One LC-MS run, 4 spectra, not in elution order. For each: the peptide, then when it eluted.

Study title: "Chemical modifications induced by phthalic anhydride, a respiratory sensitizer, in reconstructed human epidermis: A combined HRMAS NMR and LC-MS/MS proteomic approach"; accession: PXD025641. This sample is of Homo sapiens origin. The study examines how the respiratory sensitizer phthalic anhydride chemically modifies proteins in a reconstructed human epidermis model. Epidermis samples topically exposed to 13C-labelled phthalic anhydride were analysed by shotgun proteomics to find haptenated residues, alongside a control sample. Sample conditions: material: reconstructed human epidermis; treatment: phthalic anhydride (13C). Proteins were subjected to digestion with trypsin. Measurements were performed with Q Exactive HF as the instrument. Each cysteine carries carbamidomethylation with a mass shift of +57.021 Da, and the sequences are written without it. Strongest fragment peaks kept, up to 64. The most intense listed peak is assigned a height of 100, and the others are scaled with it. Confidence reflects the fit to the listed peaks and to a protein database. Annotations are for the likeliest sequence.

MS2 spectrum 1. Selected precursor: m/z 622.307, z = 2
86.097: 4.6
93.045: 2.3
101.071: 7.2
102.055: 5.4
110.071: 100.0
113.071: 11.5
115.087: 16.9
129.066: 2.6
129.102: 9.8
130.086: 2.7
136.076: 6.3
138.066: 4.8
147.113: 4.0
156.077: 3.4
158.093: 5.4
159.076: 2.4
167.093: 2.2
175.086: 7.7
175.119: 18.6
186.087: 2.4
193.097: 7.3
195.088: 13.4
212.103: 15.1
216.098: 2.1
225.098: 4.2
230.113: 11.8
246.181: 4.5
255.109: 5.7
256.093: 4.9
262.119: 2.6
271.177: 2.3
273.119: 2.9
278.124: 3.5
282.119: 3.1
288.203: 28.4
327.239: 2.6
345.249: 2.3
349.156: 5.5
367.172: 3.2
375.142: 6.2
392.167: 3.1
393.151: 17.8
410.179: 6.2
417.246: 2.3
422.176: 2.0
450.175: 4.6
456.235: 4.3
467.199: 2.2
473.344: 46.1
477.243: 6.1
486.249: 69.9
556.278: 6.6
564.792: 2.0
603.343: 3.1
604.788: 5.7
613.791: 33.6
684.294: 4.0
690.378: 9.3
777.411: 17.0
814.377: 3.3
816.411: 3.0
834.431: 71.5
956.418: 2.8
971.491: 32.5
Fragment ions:
175.119: y1 +R
288.203: y2 +L
417.246: y3 +E
603.343: y5 +SV
690.378: y6 +S
777.411: y7 +S
834.431: y8 +G
971.491: y9 +H
486.249: y9++
564.792: y10++ +R[Deamidated]
273.119: b2 +DR[Deamidated]
410.179: b3 +H
467.199: b4 +G
158.093: y1-NH3
271.177: y2-NH3
477.243: y9-H2O++
556.278: y10-NH3++
255.109: b2-H2O
256.093: b2-NH3
392.167: b3-H2O
393.151: b3-NH3
450.175: b4-NH3
613.791: precursor-NH3++
167.093: internal HG-CO
195.088: internal HG
282.119: internal HGS
86.097: imm. L/I
102.055: imm. E
110.071: imm. H
Leading candidate: DR[Deamidated]HGSSSVELR - fairly confident
Eluted at 31.9 min

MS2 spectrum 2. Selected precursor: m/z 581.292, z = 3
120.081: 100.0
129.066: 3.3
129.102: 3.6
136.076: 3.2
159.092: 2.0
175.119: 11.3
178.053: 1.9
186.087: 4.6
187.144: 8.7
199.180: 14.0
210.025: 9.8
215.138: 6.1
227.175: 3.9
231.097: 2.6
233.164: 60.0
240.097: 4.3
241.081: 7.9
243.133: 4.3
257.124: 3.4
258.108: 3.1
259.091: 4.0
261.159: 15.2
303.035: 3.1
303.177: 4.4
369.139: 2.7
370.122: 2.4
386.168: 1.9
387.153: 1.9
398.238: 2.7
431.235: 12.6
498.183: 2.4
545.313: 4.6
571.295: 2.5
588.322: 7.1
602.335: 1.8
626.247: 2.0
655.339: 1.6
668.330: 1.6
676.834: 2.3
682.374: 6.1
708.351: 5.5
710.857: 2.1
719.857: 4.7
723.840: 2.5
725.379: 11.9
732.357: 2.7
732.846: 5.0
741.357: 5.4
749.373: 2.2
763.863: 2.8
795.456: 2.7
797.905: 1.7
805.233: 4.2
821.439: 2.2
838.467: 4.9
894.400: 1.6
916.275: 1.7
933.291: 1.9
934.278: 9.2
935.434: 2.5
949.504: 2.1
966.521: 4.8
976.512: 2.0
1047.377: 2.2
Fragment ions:
175.119: y1 +R
303.177: y2 +Q
431.235: y3 +Q
588.322: y4 +R[Deamidated]
725.379: y5 +H
838.467: y6 +L
966.521: y7 +Q
676.834: y10++ +EEQ
741.357: y11++ +E
797.905: y12++ +L
261.159: b2 +FL
571.295: y4-NH3
708.351: y5-NH3
821.439: y6-NH3
732.357: y11-H2O++
732.846: y11-NH3++
233.164: a2
215.138: internal LE-CO
231.097: internal EE-CO
240.097: internal EQ-H2O
241.081: internal EE-H2O
243.133: internal LE
257.124: internal QQ
258.108: internal EQ
259.091: internal EE
369.139: internal EEQ-H2O
386.168: internal EQQ
387.153: internal EEQ
120.081: imm. F
Leading candidate: FLEEEQQLHR[Deamidated]QQR - fairly confident
Eluted at 62.2 min

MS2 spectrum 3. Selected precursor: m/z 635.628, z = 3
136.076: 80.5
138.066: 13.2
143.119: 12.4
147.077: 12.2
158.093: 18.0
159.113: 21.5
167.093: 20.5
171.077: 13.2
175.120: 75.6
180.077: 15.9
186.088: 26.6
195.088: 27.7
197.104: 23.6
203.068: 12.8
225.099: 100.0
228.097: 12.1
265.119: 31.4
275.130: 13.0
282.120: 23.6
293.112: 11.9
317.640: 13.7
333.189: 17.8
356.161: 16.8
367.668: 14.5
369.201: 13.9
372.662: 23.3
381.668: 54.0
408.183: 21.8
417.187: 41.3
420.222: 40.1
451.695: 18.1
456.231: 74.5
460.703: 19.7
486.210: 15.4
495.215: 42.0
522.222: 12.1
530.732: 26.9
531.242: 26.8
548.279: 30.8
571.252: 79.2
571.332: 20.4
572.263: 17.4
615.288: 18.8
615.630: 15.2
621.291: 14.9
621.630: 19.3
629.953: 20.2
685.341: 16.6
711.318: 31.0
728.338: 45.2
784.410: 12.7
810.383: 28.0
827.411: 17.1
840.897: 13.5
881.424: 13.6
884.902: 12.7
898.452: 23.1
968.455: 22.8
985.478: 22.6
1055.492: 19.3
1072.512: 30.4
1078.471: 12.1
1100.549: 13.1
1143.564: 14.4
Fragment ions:
175.120: y1 +R
369.201: y3 +GH
456.231: y4 +S
571.252: y5 +D
728.338: y6 +R[Deamidated]
827.411: y7 +V
898.452: y8 +A
985.478: y9 +S
1072.512: y10 +S
1143.564: y11 +A
840.897: y17++
225.099: b2 +HS
282.120: b3 +G
317.640: b7++
381.668: b8++ +Q
417.187: b9++ +A
460.703: b10++ +S
1078.471: b12 +SA
158.093: y1-NH3
711.318: y6-NH3
356.161: y6-NH3++
810.383: y7-NH3
881.424: y8-NH3
968.455: y9-NH3
1055.492: y10-NH3
372.662: b8-H2O++
408.183: b9-H2O++
451.695: b10-H2O++
495.215: b11-H2O++
530.732: b12-H2O++
197.104: a2
629.953: precursor-NH3+++
167.093: internal GH-CO
186.088: internal GQ
195.088: internal GH
203.068: internal DS
Leading candidate: HSGTGHGQASSAVR[Deamidated]DSGHR - fairly confident
Eluted at 18.3 min

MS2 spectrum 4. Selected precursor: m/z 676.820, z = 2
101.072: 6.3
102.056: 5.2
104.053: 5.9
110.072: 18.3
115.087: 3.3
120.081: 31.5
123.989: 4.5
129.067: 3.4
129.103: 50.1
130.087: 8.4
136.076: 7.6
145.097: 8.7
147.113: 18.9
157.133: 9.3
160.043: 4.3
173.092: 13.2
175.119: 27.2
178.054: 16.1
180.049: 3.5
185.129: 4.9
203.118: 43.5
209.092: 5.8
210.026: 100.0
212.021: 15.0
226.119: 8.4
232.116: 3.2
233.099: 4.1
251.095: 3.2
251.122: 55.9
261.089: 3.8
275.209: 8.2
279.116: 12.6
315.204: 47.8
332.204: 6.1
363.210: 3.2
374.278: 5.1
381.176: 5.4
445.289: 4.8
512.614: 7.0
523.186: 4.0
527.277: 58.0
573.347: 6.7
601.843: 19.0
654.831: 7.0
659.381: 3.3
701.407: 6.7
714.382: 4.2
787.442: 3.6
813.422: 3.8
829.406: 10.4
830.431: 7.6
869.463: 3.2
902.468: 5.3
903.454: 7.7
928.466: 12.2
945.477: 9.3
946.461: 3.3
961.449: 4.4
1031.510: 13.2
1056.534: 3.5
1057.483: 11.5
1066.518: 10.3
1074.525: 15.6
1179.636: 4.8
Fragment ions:
175.119: y1 +R
332.204: y2 +R[Deamidated]
445.289: y3 +L
573.347: y4 +Q
701.407: y5 +Q
945.477: y7 +DE
1074.525: y8 +E
279.116: b2 +FM
523.186: b4 +ED
813.422: y6-NH3
1057.483: y8-NH3
251.122: a2
101.072: imm. Q
102.056: imm. E
104.053: imm. M
120.081: imm. F
Leading candidate: FMEDEQQLR[Deamidated]R - fairly confident
Eluted at 69.3 min